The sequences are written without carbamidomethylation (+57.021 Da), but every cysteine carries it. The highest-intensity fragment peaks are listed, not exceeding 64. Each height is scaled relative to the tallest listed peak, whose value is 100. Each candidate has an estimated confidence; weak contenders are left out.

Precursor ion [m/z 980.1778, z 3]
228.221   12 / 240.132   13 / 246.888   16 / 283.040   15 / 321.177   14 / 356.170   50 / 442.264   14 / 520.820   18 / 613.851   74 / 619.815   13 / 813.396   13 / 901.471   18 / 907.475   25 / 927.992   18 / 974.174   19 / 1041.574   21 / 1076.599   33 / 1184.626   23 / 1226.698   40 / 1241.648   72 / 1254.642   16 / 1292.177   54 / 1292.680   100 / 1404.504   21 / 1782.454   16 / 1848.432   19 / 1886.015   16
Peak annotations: 520.820 is y9^2, 1226.698 is y11, 613.851 is y11^2, 927.992 is y17^2, 1076.599 is y20^2, 1184.626 is y22^2, 1241.648 is y23^2, 1292.177 is y24^2, 907.475 is y25^3, 356.170 is b3, 974.174 is precursor-18^3, 442.264 is internal LLQS, 1292.680 is y24^2 iso1
Proposed peptide: FAHTNSEALLQSQGIDGEGVVLFRPPR
Assignment confidence: fairly high, 90%
Mods: none
Theoretical neutral mass: 2937.5097 Da
Error: +0.6 ppm
Cleavages seen: 8 of 26
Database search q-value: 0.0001
Protein match: Protein disulfide-isomerase (PDIA3, A0A671XUZ4)
Protein positions: 177-203
Species: Sparus aurata

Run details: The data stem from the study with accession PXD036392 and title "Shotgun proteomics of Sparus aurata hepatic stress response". Organism(s): Sparus aurata. Proteolytic enzyme: trypsin. Recorded on Q Exactive.